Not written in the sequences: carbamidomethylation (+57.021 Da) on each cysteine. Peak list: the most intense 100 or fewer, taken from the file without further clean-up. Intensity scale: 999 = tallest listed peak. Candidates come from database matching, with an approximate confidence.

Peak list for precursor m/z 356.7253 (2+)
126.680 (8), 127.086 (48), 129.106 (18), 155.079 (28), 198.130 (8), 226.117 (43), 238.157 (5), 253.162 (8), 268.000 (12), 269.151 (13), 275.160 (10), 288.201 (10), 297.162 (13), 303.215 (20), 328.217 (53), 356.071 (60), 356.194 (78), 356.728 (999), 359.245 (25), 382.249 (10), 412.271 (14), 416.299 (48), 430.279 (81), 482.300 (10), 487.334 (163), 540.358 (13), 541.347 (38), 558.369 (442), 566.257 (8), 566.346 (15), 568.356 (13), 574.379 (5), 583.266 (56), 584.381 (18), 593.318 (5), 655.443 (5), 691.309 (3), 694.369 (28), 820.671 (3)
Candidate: GPAALRK
ID confidence: 0.99
Other contenders: none
PTMs: none
Chemical formula: C31H57N11O8
Calculated monoisotopic mass: 711.4392 Da
Error: -4.4 ppm
Matched intensity: 78%
Precursor neutral mass: 711.436 Da
Peak annotations: a2 at 127.086; b2 at 155.079; b3 at 226.117; b6-NH3++ at 275.160; y2 at 303.215; y6++ at 328.217; precursor++ at 356.728; y3 at 416.299; y4 at 487.334; y5-NH3 at 541.347; y5 at 558.369; b6 at 566.346

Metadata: The digestion used trypsin.